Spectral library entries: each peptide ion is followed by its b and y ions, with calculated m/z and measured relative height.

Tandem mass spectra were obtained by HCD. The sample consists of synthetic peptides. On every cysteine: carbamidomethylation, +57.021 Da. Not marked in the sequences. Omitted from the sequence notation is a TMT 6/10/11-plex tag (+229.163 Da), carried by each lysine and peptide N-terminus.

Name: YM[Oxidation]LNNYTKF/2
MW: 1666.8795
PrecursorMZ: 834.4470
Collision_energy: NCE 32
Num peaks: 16
393.234 84 b1
394.231 7 y4++
523.344 74 y2
540.269 32 b2
624.392 70 y3
653.353 12 b3
751.908 54 b8++
767.396 100 b4
787.455 51 y4
881.439 21 b5
901.498 54 y5
1015.541 65 y6
1044.502 18 b6
1128.625 46 y7
1145.550 14 b7
1275.661 14 y8

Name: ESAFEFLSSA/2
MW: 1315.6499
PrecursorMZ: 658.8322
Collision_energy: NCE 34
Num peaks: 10
177.087 17 y2
264.119 8 y3
359.213 3 b1
446.245 3 b2
517.282 15 b3
664.350 20 b4
793.393 100 b5
940.461 70 b6
1053.545 11 b7
1140.578 3 b8

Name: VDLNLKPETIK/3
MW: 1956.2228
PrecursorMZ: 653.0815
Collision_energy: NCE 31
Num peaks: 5
444.266 14 b2
571.371 100 b6++
757.490 29 y9++
815.003 14 y10++
816.503 57 y5